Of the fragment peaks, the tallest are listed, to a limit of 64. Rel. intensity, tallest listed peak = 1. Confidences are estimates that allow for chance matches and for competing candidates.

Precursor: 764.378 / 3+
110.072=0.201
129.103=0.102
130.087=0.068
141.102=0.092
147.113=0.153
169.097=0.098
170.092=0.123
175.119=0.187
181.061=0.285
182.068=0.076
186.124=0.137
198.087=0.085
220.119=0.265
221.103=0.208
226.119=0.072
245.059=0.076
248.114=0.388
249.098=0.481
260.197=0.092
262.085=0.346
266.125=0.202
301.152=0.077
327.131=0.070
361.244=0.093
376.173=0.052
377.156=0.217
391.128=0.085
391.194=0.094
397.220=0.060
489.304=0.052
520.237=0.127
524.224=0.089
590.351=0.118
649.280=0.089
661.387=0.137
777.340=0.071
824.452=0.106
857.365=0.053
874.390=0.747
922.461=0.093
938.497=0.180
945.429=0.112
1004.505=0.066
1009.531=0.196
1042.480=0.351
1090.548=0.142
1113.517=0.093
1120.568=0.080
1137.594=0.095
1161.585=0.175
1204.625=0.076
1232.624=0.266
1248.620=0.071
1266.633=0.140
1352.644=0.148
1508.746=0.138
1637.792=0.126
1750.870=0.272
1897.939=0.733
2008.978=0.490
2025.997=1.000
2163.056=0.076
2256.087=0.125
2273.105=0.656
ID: QHQFLERPAAAPAPQEESER
Assignment confidence: 99%
Elemental formula: C98H151N31O33 | Calculated mass: 2290.1091 Da | Matched intensity: 63% | Source protein: SFRICE_008846 (LOC118264771, A0A2H1V4U1) | Protein positions: 363-382 | Neutral mass: 2290.112 Da
Fragment matches:
- 175.119: y1
- 391.194: y3
- 520.237: y4
- 649.280: y5
- 777.340: y6
- 874.390: y7
- 945.429: y8
- 1042.480: y9
- 1113.517: y10
- 1352.644: y13
- 1508.746: y14
- 1637.792: y15
- 1750.870: y16
- 1897.939: y17
- 2025.997: y18
- 2163.056: y19
- 266.125: b2
- 857.365: y7-NH3
- 2008.978: y18-NH3
- 1004.505: y18-H2O^2+
- 248.114: b2-H2O
- 249.098: b2-NH3
- 376.173: b3-H2O
- 377.156: b3-NH3
- 524.224: b4-NH3
- 922.461: b7-NH3
- 1090.548: b9-NH3
- 1161.585: b10-NH3
- 1232.624: b11-NH3
- 141.102: internal PA-CO
- 169.097: internal PA
- 226.119: internal PQ
- 110.072: H immonium

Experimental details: The study's record names Spodoptera frugiperda and Trichoplusia ni. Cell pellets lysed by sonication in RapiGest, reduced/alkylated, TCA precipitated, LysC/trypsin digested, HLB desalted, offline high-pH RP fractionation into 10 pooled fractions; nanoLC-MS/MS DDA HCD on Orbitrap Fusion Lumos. Experimental condition: strain: Sf21; material: cells; extract: tryptic peptides, high pH reversed-phase prefractionated; method: MaxQuant Andromeda peak list, HCD FTMS. Proteolysis: trypsin. Note that fragments of known charge are reported as if singly charged.